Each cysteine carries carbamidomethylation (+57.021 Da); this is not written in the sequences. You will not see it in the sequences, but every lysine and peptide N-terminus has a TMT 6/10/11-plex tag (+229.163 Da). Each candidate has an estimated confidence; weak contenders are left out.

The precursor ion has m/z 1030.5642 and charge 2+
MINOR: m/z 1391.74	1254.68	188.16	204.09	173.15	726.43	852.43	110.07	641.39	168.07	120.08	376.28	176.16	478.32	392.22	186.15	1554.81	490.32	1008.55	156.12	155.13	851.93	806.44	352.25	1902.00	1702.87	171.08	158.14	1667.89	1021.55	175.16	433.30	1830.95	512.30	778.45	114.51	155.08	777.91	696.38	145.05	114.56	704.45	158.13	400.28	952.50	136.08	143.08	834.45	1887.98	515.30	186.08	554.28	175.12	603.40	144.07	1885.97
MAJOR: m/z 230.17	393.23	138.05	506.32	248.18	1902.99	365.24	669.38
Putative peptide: YLYHGQTLETLGGK with a sodium ion in place of a proton (+21.982 Da) (unlocalised), probability 90%
Protein match: Transforming growth factor-beta-induced protein ig-h3 (TGFBI, Q15582)
Position in protein: 448-461
Species: Homo sapiens
Precursor neutral mass: 2059.114 Da
Interpreted peaks:
immonium H: 110.07
immonium Y: 136.08
intact tag: 230.17
a1: 365.24
y1: 376.28
b1: 393.23
y2: 433.30
a2: 478.32
y3: 490.32
b2: 506.32
y4: 603.40
a3: 641.39
b3: 669.38
y11(2+): 696.38
y5: 704.45
y12(2+): 777.91
b4: 806.44
y13(2+): 834.45
prec-18(2+): 1021.55
y10: 1254.68
y11: 1391.74
y12: 1554.81
y13: 1667.89

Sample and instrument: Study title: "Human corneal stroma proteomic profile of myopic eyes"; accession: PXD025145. The sample was taken from Homo sapiens. Cleavage enzyme: trypsin. The mass spectrometer used was Q Exactive, with HCD as the fragmentation method.